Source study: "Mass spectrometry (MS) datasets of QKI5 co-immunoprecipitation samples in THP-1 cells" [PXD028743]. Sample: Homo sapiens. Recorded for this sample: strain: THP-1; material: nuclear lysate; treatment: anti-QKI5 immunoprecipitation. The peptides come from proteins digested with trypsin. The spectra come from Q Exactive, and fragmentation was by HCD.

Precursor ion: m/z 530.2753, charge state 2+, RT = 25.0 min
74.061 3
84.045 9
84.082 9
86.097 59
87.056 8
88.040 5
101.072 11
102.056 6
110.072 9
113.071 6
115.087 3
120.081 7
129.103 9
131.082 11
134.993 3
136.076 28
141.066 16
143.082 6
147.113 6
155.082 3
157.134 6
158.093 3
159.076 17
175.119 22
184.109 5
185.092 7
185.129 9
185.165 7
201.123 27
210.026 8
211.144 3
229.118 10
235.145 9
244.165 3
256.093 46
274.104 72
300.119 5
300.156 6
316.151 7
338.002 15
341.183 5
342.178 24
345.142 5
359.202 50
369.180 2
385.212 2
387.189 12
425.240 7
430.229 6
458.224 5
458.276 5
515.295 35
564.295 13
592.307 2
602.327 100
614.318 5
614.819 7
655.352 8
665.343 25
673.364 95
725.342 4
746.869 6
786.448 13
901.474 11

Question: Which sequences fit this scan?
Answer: ASDLASGVPSR, 0.99

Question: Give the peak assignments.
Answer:
602.327  y6+
673.364  y7+
274.104  b3+
86.097  imm L/I
359.202  y3+
256.093  b3-H2O+
515.295  y5+
201.123  internal DL-CO
342.178  y3-NH3+
175.119  y1+
159.076  b2+
141.066  b2-H2O+
786.448  y8+
387.189  b4+
901.474  y9+
131.082  a2+
229.118  internal DL
185.129  internal LA
655.352  y7-H2O+
316.151  internal SDL
185.092  internal PS
430.229  a5+
300.156  internal DLA
157.134  internal LA-CO
88.040  imm D
341.183  internal SGVP
458.276  y4+
458.224  b5+
158.093  y1-NH3+
369.180  b4-H2O+
385.212  y8-NH3++

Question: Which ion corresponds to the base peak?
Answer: You are looking at y6+ at m/z 602.327, which corresponds to the last 6 residues (SGVPSR), charge 1+.